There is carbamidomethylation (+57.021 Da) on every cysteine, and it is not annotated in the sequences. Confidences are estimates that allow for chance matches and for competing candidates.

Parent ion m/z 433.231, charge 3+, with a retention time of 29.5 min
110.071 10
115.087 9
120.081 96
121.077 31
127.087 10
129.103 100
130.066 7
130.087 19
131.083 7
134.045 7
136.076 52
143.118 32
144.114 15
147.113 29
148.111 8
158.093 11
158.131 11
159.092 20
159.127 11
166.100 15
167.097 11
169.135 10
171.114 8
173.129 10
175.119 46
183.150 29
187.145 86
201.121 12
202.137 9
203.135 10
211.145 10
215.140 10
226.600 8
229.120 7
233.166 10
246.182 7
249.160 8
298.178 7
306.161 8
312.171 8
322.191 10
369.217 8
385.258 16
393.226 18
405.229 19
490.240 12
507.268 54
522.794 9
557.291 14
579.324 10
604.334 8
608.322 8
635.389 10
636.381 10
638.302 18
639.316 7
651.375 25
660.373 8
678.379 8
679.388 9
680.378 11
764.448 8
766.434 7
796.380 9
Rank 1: YKPISAMNAFR (almost certain, 99%)
Modifications: none
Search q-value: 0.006
Precursor neutral mass: 1296.671 Da
What each peak is:
m/z 120.08: immonium F
m/z 136.08: immonium Y
m/z 158.09: y1-NH3
m/z 175.12: y1
m/z 298.18: int. PIS
m/z 322.19: y2
m/z 369.22: int. PISA
m/z 393.23: y3
m/z 490.24: y4-NH3
m/z 507.27: y4
m/z 660.37: b6
m/z 796.38: y7

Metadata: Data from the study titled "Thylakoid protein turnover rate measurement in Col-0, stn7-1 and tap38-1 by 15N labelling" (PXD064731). Species of origin: Arabidopsis thaliana. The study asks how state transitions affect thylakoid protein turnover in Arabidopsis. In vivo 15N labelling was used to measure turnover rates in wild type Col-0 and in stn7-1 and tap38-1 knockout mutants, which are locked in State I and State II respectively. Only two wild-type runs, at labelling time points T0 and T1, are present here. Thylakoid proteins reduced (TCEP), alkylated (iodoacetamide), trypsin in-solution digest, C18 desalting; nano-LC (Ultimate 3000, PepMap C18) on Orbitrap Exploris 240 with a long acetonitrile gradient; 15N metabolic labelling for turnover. Sample details: strain: Col-0; genotype: wild type; treatment: 15N metabolic labelling. For digestion, trypsin was used. The instrument was Orbitrap Exploris 240, and the fragmentation method was HCD.